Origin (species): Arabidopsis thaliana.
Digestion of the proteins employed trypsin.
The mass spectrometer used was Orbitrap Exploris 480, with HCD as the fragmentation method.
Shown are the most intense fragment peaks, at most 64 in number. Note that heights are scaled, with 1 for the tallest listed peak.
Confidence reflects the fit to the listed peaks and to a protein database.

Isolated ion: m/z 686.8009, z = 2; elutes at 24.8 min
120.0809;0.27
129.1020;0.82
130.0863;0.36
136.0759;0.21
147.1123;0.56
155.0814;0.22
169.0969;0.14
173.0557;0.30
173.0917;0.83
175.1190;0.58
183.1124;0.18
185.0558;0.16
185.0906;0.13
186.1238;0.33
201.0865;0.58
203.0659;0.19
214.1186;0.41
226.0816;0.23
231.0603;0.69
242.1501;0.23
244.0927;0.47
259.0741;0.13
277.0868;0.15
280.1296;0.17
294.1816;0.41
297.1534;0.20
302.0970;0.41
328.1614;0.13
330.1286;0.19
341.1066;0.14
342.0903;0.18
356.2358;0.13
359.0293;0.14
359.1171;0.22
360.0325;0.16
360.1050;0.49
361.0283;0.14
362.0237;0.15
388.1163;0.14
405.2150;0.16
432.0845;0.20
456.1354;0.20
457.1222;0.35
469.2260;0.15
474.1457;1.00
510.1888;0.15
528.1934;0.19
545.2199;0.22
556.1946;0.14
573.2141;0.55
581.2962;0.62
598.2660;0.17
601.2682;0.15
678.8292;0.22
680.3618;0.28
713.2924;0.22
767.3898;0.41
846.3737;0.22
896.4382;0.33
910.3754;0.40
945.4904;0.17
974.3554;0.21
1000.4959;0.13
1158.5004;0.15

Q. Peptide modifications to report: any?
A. Yes, the peptide has oxidation on M4.

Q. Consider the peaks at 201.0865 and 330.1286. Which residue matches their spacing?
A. The gap amounts to 129.0421; the matching residue is glutamate (E) at residue mass 129.0426.

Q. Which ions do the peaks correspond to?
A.
ion	m/z
F immonium	120.0809
y1-H2O	129.1020
y1-NH3	130.0863
y1	147.1123
a2	173.0917
b2	201.0865
y2	294.1816
b3	330.1286
y3-H2O	405.2150
y5	581.2962
y6	680.3618
y7	767.3898
y8	896.4382

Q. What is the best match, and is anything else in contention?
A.
* AEEM[Oxidation]ESVGTEFK 99%
Probable co-eluting peptide: DGEVNM[Oxidation]DEFM[Oxidation]R [z=2] - b2 173.0557, y1 175.1190, b3 302.0970, y3 469.2260, y4 598.2660, y5 713.2924